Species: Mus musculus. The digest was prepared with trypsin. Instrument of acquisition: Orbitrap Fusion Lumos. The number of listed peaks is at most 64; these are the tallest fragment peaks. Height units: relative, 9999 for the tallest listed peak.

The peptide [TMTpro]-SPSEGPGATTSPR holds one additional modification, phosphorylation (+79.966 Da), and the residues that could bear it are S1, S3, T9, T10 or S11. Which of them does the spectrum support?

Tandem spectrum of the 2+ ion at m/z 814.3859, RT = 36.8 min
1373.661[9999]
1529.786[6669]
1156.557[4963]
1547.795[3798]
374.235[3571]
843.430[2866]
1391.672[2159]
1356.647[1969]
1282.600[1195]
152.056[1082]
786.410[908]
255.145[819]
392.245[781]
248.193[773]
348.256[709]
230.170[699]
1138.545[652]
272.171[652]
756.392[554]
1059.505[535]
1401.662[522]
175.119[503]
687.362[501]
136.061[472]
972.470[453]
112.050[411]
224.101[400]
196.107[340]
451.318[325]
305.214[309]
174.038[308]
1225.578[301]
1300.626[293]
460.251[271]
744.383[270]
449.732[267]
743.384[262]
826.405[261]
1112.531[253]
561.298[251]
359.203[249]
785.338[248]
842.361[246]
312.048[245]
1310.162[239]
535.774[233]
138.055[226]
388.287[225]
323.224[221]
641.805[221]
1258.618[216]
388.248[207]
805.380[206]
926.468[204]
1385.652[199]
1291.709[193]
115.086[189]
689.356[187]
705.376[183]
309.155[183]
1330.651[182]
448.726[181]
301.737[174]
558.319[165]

It sits on S1: [TMTpro]-S[Phospho]PSEGPGATTSPR. S1 fits y11 at 1059.505 and y12 at 1156.557; the alternative, S3, fails to. With the modification on S1 there is a fit to y8 at 786.410, y9 at 843.430 and y12 at 1156.557; with it on T9 there is not. Evidence: y8 at 786.410, y9 at 843.430 and y12 at 1156.557. Fits S1. Does not fit T10.

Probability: 99%
Fragment annotation:
* 1156.557 = y12
* 843.430 = y9
* 786.410 = y8
* 255.145 = y2-17
* 1138.545 = y12-18
* 272.171 = y2
* 1059.505 = y11
* 175.119 = y1
* 687.362 = b4-98
* 972.470 = y10
* 305.214 = tag ion
* 460.251 = y4
* 744.383 = b5-98
* 826.405 = y9-17
* 561.298 = y5
* 359.203 = y3
* 785.338 = b4
* 842.361 = b5
* 1258.618 = b11-98
* 805.380 = precursor-18^2
* 689.356 = y7
* 558.319 = b3-98